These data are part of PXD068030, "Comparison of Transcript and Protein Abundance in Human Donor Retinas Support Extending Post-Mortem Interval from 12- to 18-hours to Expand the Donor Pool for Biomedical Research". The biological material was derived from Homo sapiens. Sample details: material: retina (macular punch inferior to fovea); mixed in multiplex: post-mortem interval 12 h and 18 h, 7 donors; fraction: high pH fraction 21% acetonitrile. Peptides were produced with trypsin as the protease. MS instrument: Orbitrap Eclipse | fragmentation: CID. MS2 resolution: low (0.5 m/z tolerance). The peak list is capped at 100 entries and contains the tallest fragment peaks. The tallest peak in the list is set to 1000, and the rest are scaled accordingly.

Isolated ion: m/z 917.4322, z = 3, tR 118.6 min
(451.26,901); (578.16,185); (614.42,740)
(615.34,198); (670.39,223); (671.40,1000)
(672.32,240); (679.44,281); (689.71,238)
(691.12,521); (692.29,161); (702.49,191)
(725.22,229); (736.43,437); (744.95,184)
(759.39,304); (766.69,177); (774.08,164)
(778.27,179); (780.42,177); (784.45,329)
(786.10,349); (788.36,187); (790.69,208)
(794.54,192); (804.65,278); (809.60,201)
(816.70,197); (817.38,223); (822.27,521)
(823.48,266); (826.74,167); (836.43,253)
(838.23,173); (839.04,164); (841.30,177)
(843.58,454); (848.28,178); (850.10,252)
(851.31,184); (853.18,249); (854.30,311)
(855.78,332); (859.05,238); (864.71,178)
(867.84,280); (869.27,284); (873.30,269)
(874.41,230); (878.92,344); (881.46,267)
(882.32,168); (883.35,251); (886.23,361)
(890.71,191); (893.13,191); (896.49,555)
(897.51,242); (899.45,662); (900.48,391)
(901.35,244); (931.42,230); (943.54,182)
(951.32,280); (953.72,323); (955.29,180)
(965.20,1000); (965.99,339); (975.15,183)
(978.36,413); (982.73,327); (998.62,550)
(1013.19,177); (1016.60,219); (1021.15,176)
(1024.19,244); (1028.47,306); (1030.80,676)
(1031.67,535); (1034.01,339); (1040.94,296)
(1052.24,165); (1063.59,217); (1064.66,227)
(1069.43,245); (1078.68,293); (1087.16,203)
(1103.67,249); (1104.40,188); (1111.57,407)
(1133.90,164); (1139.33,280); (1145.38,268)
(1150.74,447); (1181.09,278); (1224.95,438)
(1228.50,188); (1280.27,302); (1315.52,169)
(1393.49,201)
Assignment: [+42.0106]-MEC[+57.0215]DLMETDILESLEDLGYK[+304.2071]
Match confidence: near certain
Chemical formula: C111[13C]7H189N23[15N]2O43S3
Error: +1.4 ppm
Explained intensity: 36%
Cleavages seen: 14 of 19
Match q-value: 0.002
Protein match: Protein FAM98A (FAM98A, Q8NCA5)
Residues: 1-20
Taxon: Homo sapiens
Precursor neutral mass: 2749.275 Da
Fragment ions: 671.40 [y3]; 965.20 [y14++]; 451.26 [y1]; 614.42 [y2]; 1030.80 [y15++]; 899.45 [y5]; 822.27 [b6]; 691.12 [b5]; 1150.74 [b19++]; 1224.95 [y18++]; 784.45 [y4]; 1028.47 [y6]; 679.44 [y9++]; 951.32 [b7]; 1139.33 [a9]; 881.46 [y5-H2O]; 850.10 [y12++]; 672.32 [y3 M+1]; 1087.16 [y16++]; 1393.49 [b11]; 615.34 [y2 M+1]; 1228.50 [y8]; 578.16 [b4]; 882.32 [y5-H2O M+1]; 1052.24 [b8]; 692.29 [b5 M+1]